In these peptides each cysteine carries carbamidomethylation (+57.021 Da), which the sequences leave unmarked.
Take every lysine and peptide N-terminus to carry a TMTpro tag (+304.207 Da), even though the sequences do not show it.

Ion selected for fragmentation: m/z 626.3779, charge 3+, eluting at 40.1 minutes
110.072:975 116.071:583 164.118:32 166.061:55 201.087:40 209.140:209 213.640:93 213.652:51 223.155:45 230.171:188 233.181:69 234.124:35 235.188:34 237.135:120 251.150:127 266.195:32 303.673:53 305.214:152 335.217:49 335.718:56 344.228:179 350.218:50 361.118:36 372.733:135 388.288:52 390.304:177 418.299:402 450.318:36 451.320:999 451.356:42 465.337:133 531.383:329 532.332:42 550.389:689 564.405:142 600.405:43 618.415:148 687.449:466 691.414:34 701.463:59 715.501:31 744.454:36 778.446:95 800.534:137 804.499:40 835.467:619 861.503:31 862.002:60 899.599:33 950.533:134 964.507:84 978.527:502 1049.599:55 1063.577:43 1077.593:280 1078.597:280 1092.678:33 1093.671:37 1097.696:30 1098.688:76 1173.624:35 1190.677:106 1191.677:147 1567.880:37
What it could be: {"ILSCGE(me)VIHVK": "90%"}
PTMs: methylation on E6; Mass error: +0.9 ppm; Cleavages seen: 10 of 10; Species: Homo sapiens; Order not shown by the fragments: none
Peak annotations:
110.072 975 H immonium
116.071 583 none
164.118 32 none
166.061 55 none
201.087 40 int GE(me)
209.140 209 int HV-CO
213.640 93 none
213.652 51 none
223.155 45 int IH-CO
230.171 188 none
233.181 69 none
234.124 35 none
235.188 34 none
237.135 120 int HV
251.150 127 int IH
266.195 32 none
303.673 53 none
305.214 152 cleaved tag
335.217 49 none
335.718 56 y3-NH3++
344.228 179 y3++
350.218 50 int VIH
361.118 36 int CGE(me)
372.733 135 none
388.288 52 none
390.304 177 a1
418.299 402 b1
450.318 36 none
451.320 999 y1
451.356 42 none
465.337 133 none
531.383 329 b2
532.332 42 none
550.389 689 y2
564.405 142 none
600.405 43 b3-H2O
618.415 148 b3
687.449 466 y3
691.414 34 none
701.463 59 none
715.501 31 none
744.454 36 none
778.446 95 b4
800.534 137 y4
804.499 40 none
835.467 619 b5
861.503 31 none
862.002 60 none
899.599 33 y5
950.533 134 a6
964.507 84 none
978.527 502 b6
1049.599 55 a7
1063.577 43 none
1077.593 280 b7
1078.597 280 b7 isotope
1092.678 33 none
1093.671 37 none
1097.696 30 none
1098.688 76 none
1173.624 35 none
1190.677 106 b8
1191.677 147 b8 isotope
1567.880 37 none

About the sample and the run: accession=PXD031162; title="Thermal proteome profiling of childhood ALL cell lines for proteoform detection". Species: Homo sapiens. Sample details: material: cells; health: childhood B cell precursor acute lymphoblastic leukemia; extract: soluble protein after heat treatment; fraction: 56. Peptides were produced with trypsin as the protease. Acquisition details: instrument Q Exactive HF, fragmentation HCD.